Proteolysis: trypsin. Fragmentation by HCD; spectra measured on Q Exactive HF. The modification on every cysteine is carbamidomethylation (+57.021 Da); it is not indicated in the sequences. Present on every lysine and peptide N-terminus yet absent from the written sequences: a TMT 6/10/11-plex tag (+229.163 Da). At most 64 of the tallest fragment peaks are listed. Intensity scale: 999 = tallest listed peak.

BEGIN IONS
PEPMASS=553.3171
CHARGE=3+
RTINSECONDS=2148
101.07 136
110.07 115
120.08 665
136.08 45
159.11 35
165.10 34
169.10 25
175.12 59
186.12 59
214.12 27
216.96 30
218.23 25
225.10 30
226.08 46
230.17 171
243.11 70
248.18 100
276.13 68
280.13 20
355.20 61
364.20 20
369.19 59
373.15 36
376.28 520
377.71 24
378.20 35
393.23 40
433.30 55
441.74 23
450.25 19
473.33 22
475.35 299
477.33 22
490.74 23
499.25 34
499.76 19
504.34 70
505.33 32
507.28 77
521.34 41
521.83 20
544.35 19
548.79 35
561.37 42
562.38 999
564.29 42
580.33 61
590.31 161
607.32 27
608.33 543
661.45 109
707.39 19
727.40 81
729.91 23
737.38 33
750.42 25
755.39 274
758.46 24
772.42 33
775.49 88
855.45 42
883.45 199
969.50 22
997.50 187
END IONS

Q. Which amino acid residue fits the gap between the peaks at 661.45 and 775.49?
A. The match is asparagine (N): gap 114.04, residue mass 114.04.

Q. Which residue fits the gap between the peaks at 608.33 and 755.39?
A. The two peaks differ by 147.06; this matches phenylalanine (F), residue mass 147.07.

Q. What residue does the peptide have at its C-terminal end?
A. Lysine, written K.

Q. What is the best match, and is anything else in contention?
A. YGGTFQNVSVK (confident)

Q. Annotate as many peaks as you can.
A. 376.28 is y1, 475.35 is y2, 562.38 is y3, 661.45 is y4, 775.49 is y5, 393.23 is b1, 450.25 is b2, 507.28 is b3, 608.33 is b4, 755.39 is b5, 883.45 is b6, 997.50 is b7, 758.46 is y5-17, 590.31 is b4-18, 737.38 is b5-18, 580.33 is a4, 727.40 is a5, 969.50 is a7, 186.12 is int(NV-28), 214.12 is int(NV), 243.11 is int(QN), 276.13 is int(FQ), 101.07 is Imm-Q, 120.08 is Imm-F, 136.08 is Imm-Y, 230.17 is cleaved tag

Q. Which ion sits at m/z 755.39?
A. The m/z 755.39 peak is b5, meaning the first 5 residues (YGGTF), charge 1+.